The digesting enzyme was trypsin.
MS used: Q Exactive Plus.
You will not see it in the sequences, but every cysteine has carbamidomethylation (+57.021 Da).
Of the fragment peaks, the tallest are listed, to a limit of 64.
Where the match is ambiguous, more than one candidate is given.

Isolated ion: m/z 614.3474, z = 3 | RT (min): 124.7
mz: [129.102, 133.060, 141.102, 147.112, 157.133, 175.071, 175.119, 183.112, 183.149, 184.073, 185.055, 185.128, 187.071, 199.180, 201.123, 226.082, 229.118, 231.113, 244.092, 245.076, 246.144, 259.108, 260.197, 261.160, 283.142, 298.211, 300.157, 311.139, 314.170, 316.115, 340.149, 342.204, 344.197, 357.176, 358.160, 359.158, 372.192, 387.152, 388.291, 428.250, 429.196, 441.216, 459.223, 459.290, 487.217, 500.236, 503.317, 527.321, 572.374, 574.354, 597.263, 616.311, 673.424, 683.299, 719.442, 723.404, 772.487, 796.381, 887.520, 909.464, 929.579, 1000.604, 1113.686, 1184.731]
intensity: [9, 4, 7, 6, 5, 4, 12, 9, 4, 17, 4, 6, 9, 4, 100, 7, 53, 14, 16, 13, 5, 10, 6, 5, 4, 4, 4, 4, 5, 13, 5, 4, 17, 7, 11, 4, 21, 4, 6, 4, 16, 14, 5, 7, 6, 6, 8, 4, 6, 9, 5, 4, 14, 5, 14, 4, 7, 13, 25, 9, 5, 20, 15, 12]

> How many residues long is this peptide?
17 residues.

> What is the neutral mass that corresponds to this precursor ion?
Result 1840.020 Da; calc: (m/z − 1.00728) × 3.

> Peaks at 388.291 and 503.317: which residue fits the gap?
gap=115.026; residue=aspartate (D); residue mass=115.027

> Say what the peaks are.
147.112 = y1 +K, 260.197 = y2 +L, 388.291 = y3 +K, 503.317 = y4 +D, 574.354 = y5 +A, 673.424 = y6 +V, 772.487 = y7 +V, 887.520 = y8 +D, 1000.604 = y9 +I, 1113.686 = y10 +L, 1184.731 = y11 +A, 229.118 = b2 +DL, 300.157 = b3 +A, 129.102 = y1-H2O, 201.123 = a2, 157.133 = LA-CO internal, 185.128 = LA internal, 187.071 = AD internal, 245.076 = DE internal, 298.211 = LAL internal, 314.170 = ELA internal, 316.115 = ADE internal, 340.149 = DEL-H2O internal, 342.204 = LID internal, 358.160 = DEL internal, 428.250 = ADKL internal, 429.196 = LADE internal

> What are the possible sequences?
DLADELALIDVVADKLK [firm]
Another precursor seems to contribute: DSTIEHLLPLFLAQLK (3+, m/z 613.35): 459.290 = y4, 572.374 = y5, 683.299 = b6, 719.442 = y6, 796.381 = b7, 909.464 = b8, 929.579 = y8